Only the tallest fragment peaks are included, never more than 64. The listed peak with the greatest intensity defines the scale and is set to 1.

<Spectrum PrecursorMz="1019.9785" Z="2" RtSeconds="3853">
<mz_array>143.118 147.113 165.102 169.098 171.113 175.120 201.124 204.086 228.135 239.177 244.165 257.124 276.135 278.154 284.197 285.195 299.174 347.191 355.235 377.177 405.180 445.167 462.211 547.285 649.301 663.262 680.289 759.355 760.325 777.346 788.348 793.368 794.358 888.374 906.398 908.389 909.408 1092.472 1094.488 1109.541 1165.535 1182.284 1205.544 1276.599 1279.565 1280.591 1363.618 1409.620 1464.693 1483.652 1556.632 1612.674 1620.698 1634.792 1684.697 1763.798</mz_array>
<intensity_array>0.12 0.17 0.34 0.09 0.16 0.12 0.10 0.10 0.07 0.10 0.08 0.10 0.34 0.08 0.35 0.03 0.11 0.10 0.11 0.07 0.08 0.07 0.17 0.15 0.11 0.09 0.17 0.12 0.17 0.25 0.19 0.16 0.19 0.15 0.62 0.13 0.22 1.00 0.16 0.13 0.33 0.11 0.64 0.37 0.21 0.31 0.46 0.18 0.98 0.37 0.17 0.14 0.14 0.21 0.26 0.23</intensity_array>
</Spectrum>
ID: FQEGLTSALWEQQNEMK - 0.99
Modifications: none | Chemical formula: C89H135N23O30S | Monoisotopic mass: 2037.9466 Da | Share of listed intensity explained: 53% | Bonds covered: 12 of 16 | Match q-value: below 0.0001 | Observed mass: 2037.942 Da
Peaks accounted for: 143.118 GL-CO internal, 147.113 y1, 171.113 GL internal, 257.124 QQ internal, 276.135 b2, 278.154 y2, 377.177 a3, 405.180 b3, 445.167 b4-NH3, 649.301 y5, 759.355 y6-H2O, 760.325 y6-NH3, 777.346 y6, 888.374 y7-H2O, 906.398 y7, 1092.472 y8, 1205.544 y9, 1276.599 y10, 1363.618 y11, 1464.693 y12, 1634.792 y14, 1763.798 y15

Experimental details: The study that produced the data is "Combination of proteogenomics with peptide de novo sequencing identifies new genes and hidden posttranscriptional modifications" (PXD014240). Species of origin: Sordaria macrospora. Conditions of this sample: strain: R19027 (wild type); genotype: wild type; genome: PRJNA391581; material: mycelium; time: 7 days; medium: BMM liquid medium; method: trypsin digestion, pH 8. Digestion was done with trypsin.